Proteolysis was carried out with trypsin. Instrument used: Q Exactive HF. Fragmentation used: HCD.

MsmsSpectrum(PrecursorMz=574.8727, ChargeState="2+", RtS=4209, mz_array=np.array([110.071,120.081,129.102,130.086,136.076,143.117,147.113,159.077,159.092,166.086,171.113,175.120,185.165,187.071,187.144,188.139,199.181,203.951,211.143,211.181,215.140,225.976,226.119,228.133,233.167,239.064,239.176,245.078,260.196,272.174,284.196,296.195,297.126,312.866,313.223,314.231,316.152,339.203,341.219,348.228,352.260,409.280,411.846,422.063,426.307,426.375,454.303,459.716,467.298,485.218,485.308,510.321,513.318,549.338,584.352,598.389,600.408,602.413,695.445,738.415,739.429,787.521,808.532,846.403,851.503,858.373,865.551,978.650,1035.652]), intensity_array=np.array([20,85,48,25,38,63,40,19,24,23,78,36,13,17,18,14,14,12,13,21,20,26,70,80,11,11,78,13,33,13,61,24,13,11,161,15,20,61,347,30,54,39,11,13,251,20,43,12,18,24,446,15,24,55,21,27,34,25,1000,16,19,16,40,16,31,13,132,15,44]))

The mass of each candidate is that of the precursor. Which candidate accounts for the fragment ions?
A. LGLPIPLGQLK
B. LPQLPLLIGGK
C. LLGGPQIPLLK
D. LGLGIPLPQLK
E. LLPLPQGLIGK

The answer is D. Matched b and y ions: 7 for A, 6 for B, 7 for C, 13 for D and 2 for E.

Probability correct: 0.99
Ions assigned:
ion	m/z
y(1)-H2O	129.102
y(1)-NH3	130.086
a(2)	143.117
y(1)	147.113
b(2)	171.113
internal IP	211.143
internal PQ	226.119
internal GLG	228.133
y(2)	260.196
b(3)	284.196
a(4)	313.223
internal LPQ	339.203
b(4)	341.219
y(6)^2+	348.228
a(5)	426.307
b(5)	454.303
y(4)-H2O	467.298
y(4)	485.308
internal PLPQL	549.338
y(5)	598.389
y(6)	695.445
y(7)	808.532
y(8)	865.551
y(10)	1035.652